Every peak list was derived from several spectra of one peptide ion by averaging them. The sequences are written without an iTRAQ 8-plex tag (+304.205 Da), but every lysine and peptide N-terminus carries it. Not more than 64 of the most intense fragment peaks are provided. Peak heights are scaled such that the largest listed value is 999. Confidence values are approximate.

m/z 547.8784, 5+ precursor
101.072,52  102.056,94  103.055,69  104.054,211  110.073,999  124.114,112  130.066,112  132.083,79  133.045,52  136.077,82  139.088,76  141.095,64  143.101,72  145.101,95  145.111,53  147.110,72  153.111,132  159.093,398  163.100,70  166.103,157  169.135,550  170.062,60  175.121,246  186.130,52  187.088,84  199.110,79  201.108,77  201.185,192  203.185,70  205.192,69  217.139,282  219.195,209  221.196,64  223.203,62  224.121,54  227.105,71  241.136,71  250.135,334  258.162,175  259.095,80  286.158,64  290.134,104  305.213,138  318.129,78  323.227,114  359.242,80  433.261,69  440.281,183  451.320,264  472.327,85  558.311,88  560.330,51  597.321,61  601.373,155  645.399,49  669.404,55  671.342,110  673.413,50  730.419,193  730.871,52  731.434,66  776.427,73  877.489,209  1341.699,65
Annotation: 175.121 [y1 +R], 359.242 [y3 +AL], 472.327 [y4 +L], 601.373 [y5 +E], 730.419 [y6 +E], 877.489 [y7 +F], 558.311 [y9++ +TH], 1341.699 [y11 +PE], 671.342 [y11++], 730.871 [y12-H2O++], 102.056 [immonium E], 104.054 [immonium M], 110.073 [immonium H], 136.077 [immonium Y], 159.093 [immonium W], 305.213 [tag ion], 731.434 [y6 isotope]
Sequence: IMWVMYEHPETHFEELALR
Confidence: 90%
Alternatives: -
Calculated monoisotopic mass: 2734.3554 Da
Intensity explained: 39%
Source protein: Bifunctional aldehyde-alcohol dehydrogenase AdhE (adhE, P0A9Q7)
Residues: 554-572

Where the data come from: Material from Escherichia coli was analysed. The fragments were produced by HCD.